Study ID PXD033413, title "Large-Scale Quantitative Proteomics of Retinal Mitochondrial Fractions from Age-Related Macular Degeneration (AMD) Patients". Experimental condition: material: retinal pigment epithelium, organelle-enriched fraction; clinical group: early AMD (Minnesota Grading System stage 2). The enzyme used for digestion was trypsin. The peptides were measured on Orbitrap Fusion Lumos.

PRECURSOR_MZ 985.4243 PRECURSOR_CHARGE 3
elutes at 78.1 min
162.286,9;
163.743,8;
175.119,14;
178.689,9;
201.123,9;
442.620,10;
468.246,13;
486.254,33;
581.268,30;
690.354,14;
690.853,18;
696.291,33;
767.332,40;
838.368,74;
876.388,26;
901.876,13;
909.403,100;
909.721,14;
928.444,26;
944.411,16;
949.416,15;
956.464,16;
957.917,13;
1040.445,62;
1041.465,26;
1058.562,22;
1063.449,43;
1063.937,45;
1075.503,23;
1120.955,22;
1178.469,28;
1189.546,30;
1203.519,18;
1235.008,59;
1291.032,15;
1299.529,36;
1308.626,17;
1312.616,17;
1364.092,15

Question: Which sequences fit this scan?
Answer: {"LDKELDDYREESEEYMAAADEYNR": "99%"}

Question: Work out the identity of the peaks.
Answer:
mz,ion
175.12,y1
201.12,a2
468.25,b4-H2O
486.25,b4
581.27,y4
696.29,y5
767.33,y6
838.37,y7
876.39,b14++
909.40,y8
957.92,b15++
1040.45,y9
1063.45,y17++
1120.96,y18++
1178.47,y19++
1203.52,y10
1235.01,y20++
1291.03,y21-NH3++
1299.53,y21++

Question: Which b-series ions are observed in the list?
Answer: b4, b14 and b15.

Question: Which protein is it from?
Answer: Occludin (OCLN, Q16625), residues 460 to 483.

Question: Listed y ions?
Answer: y1, y4, y5, y6, y7, y8, y9, y10, y17, y18, y19, y20 and y21.

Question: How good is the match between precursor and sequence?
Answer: Using the theoretical m/z of 985.4259, one obtains an error of -1.7 ppm.